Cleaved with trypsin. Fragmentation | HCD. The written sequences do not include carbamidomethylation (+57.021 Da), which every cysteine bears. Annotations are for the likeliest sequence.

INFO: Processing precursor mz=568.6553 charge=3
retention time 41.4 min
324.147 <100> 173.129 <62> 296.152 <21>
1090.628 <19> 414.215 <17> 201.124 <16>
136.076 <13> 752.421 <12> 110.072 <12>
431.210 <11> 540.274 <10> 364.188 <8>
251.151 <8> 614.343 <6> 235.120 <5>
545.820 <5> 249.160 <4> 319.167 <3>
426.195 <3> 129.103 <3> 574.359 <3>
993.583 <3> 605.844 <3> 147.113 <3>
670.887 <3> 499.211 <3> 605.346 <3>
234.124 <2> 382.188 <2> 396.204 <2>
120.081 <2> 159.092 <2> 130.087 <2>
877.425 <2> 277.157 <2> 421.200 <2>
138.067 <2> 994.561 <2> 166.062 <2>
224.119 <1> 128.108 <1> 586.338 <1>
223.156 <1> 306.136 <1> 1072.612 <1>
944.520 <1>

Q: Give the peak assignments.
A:
* 147.113 = y1
* 574.359 = y5
* 993.583 = y9
* 1090.628 = y10
* 545.820 = y10++
* 614.343 = y11++
* 670.887 = y12++
* 752.421 = y13++
* 201.124 = b2
* 364.188 = b3
* 129.103 = y1-H2O
* 130.087 = y1-NH3
* 1072.612 = y10-H2O
* 605.346 = y11-H2O++
* 173.129 = a2
* 223.156 = int(LH-CO)
* 235.120 = int(HP)
* 249.160 = int(LY-CO)
* 251.151 = int(LH)
* 277.157 = int(LY)
* 414.215 = int(YLH)
* 110.072 = H immonium
* 120.081 = F immonium
* 136.076 = Y immonium
* 605.844 = y11-H2O++ 13C

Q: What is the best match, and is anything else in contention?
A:
1. SLYLHPSFGKLNSLK (prob. 99%)

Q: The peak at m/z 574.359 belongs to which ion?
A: Peak m/z 574.359 -> y5: the last 5 residues (LNSLK), charge 1+.

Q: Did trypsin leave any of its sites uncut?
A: After K10; 1 in total.

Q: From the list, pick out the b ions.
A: b2 and b3.

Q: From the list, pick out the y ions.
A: y1, y5, y9, y10, y11, y12 and y13.